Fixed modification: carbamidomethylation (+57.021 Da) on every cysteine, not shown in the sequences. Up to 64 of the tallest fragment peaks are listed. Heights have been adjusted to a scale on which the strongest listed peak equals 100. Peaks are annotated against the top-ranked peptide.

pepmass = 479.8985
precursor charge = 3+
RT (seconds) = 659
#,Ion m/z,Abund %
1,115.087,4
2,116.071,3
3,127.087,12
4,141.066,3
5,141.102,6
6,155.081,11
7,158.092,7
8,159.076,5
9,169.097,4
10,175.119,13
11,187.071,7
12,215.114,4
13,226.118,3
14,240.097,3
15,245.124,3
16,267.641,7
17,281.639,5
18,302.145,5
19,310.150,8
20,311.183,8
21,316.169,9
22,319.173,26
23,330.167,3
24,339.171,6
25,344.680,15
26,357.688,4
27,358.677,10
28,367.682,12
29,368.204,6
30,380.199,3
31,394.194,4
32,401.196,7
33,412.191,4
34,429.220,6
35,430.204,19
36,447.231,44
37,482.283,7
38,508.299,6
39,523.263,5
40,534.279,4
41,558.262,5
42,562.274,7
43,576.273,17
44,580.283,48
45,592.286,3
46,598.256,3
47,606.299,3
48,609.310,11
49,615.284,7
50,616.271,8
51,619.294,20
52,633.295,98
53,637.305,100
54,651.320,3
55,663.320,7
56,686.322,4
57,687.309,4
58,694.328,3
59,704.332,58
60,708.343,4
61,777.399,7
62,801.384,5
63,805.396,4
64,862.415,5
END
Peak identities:
* 175.119 = y1+ +R
* 319.173 = y3+ +GS
* 447.231 = y4+ +Q
* 576.273 = y5+ +E
* 633.295 = y6+ +G
* 704.332 = y7+ +A
* 801.384 = y8+ +P
* 401.196 = y8++
* 155.081 = b2+ +GP
* 311.183 = b3+ +R
* 368.204 = b4+ +G
* 580.283 = b6+ +PD
* 637.305 = b7+ +G
* 367.682 = b8++ +P
* 805.396 = b9+ +A
* 862.415 = b10+ +G
* 158.092 = y1-NH3+
* 245.124 = y2-NH3+
* 302.145 = y3-NH3+
* 429.220 = y4-H2O+
* 430.204 = y4-NH3+
* 215.114 = y4-H2O++
* 558.262 = y5-H2O+
* 615.284 = y6-H2O+
* 616.271 = y6-NH3+
* 686.322 = y7-H2O+
* 687.309 = y7-NH3+
* 562.274 = b6-H2O+
* 281.639 = b6-H2O++
* 619.294 = b7-H2O+
* 310.150 = b7-H2O++
* 358.677 = b8-H2O++
* 394.194 = b9-H2O++
* 127.087 = a2+
* 609.310 = a7+
* 777.399 = a9+
* 141.102 = internal PA-CO
* 159.076 = internal GE-CO
* 169.097 = internal PA
* 187.071 = internal GE
* 226.118 = internal GPA
* 523.263 = internal PRGPD
Call: GPRGPDGPAGEQGSR
Posterior probability: 0.99
Close rivals: -
Elemental formula: C57H92N22O22 | Theoretical neutral mass: 1436.6757 Da | Intensity explained: 86% | Bond coverage: 11 of 14 | Measured neutral mass: 1436.674 Da | Order not fixed by the main ion series: G1-P2, P5-D6, G13-S14

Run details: Conditions of this sample: run type: standard. Precursors were fragmented using HCD. Origin: chemical peptide synthesis.